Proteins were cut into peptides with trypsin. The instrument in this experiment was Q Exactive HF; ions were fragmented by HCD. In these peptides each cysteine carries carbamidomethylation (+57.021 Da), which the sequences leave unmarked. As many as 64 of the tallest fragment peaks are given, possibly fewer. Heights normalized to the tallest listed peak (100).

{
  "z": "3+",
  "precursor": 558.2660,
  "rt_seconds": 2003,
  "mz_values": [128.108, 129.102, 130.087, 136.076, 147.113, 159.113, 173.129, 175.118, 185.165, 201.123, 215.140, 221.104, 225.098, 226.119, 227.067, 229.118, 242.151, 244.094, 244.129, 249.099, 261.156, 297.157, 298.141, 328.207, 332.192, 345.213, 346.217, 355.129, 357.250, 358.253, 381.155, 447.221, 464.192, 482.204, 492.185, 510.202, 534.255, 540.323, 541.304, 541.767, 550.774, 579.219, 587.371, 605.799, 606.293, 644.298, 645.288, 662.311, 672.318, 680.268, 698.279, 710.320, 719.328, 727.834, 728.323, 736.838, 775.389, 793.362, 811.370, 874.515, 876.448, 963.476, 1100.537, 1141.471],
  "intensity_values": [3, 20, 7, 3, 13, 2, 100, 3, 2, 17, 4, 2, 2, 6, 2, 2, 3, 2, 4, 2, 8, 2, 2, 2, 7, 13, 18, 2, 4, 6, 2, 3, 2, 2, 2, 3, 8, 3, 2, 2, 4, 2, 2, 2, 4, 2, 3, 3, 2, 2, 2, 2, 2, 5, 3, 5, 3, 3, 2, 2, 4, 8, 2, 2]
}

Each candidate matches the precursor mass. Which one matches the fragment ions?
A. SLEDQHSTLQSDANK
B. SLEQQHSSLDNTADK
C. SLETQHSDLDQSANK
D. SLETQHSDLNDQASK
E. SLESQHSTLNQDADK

A: SLEDQHSTLQSDANK.

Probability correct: 0.99
Fragment ions:
147.11 → y1
261.16 → y2
332.19 → y3
447.22 → y4
534.26 → y5
662.31 → y6
775.39 → y7
876.45 → y8
963.48 → y9
1100.54 → y10
550.77 → y10++
672.32 → y12++
736.84 → y13++
793.36 → y14++
201.12 → b2
710.32 → b6
129.10 → y1-H2O
130.09 → y1-NH3
244.13 → y2-NH3
644.30 → y6-H2O
645.29 → y6-NH3
541.77 → y10-H2O++
605.80 → y11-H2O++
606.29 → y11-NH3++
727.83 → y13-H2O++
728.32 → y13-NH3++
173.13 → a2
215.14 → internal-TL
225.10 → internal-HS
242.15 → internal-LQ
244.09 → internal-DQ
381.16 → internal-DQH